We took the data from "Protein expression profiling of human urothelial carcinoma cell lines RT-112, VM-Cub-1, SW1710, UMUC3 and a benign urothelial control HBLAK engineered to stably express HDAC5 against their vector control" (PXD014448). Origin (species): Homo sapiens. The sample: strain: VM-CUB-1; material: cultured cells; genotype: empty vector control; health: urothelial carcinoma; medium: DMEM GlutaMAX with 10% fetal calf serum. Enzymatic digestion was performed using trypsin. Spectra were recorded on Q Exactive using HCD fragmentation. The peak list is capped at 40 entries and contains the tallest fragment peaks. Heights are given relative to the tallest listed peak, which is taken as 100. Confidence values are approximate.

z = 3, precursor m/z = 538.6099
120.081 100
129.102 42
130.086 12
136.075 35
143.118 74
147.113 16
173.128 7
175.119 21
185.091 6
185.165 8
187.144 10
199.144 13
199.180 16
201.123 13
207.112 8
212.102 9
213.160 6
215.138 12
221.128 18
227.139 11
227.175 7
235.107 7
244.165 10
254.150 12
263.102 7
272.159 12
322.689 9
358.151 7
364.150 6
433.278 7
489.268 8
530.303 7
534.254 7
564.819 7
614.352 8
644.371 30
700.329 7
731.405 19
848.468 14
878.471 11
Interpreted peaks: 147.113 y1 +K; 433.278 y4 +TGK; 644.371 y6 +PN; 322.689 y6++; 731.405 y7 +S; 878.471 y8 +F; 272.159 b2 +[Carbamidomethyl]-LT; 534.254 b4 +FD; 129.102 y1-H2O; 130.086 y1-NH3; 254.150 b2-H2O; 143.118 a1; 244.165 a2; 185.091 int SP; 207.112 int FS-CO; 212.102 int PN; 235.107 int FS; 263.102 int FD; 364.150 int TFD; 120.081 immonium F
Call: [Carbamidomethyl]-LTFDTTFSPNTGKK, moderate, 70%